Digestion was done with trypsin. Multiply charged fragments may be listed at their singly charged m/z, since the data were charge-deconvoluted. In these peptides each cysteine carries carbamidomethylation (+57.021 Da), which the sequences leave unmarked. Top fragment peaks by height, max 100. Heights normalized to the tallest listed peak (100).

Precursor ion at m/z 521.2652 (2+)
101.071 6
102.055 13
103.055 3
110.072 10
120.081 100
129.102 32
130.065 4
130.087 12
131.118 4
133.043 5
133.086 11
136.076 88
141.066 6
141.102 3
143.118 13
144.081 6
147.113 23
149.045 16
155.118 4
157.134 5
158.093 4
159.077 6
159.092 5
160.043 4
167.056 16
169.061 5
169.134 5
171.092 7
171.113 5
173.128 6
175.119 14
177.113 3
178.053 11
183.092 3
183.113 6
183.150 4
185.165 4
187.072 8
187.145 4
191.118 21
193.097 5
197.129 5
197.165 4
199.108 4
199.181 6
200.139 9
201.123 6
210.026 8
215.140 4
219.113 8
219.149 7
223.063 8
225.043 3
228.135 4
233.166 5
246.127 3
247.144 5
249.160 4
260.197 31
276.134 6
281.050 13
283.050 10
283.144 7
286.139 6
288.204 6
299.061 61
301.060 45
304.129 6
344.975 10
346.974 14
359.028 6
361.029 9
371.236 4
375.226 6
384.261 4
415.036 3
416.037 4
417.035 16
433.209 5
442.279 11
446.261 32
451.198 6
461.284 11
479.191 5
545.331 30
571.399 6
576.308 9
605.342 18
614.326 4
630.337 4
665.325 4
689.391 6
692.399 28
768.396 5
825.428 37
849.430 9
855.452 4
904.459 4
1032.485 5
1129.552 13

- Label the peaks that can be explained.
  147.113: y1; 260.197: y2; 375.226: y3; 446.261: y4; 545.331: y5; 692.399: y6; 855.452: y7; 187.072: b2; 129.102: y1-H2O; 130.087: y1-NH3; 169.061: b2-H2O; 479.191: b4-H2O; 102.055: a1; 159.077: a2; 286.139: int. VAD; 433.209: int. FVAD; 120.081: F immonium; 136.076: Y immonium

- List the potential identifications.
  EGYFVADLK (very strong)

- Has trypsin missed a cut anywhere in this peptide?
  None.

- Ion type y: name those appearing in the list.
  y1, y2, y3, y4, y5, y6 and y7.

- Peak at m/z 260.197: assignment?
  Peak at m/z 260.197, assigned y2: the last 2 residues (LK), charge 1+.

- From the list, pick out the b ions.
  b2.